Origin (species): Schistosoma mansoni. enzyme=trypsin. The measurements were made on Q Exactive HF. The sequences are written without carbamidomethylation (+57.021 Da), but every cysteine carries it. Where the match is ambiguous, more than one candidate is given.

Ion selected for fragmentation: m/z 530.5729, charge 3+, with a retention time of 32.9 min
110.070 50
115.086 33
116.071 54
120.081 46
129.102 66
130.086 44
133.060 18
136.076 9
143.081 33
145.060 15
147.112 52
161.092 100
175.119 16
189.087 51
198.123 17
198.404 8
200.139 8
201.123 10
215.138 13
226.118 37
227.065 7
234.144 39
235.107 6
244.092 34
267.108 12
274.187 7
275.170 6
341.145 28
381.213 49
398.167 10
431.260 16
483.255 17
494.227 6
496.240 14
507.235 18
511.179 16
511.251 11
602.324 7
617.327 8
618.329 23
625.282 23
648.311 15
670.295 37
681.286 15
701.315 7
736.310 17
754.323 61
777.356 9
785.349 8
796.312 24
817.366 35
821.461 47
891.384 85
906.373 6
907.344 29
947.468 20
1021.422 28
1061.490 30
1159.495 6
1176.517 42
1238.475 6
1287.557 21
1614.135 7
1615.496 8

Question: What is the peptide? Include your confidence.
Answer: TSPQDGLHEEDFSK - secure, 99%

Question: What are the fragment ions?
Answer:
mz,ion
147.112,y1 +K
234.144,y2 +S
381.213,y3 +F
496.240,y4 +D
625.282,y5 +E
754.323,y6 +E
891.384,y7 +H
1061.490,y9 +GL
1176.517,y10 +D
701.315,y12^2 +PQ
189.087,b2 +TS
129.102,y1-H2O
130.086,y1-NH3
736.310,y6-H2O
494.227,y8-NH3^2
1159.495,y10-NH3
1287.557,y11-NH3
161.092,a2
198.123,internal PQ-CO
226.118,internal PQ
235.107,internal FS
244.092,internal QD
267.108,internal HE
341.145,internal PQD
398.167,internal PQDG
511.179,internal HEED
511.251,internal PQDGL
648.311,internal PQDGLH
110.070,Imm-H
120.081,Imm-F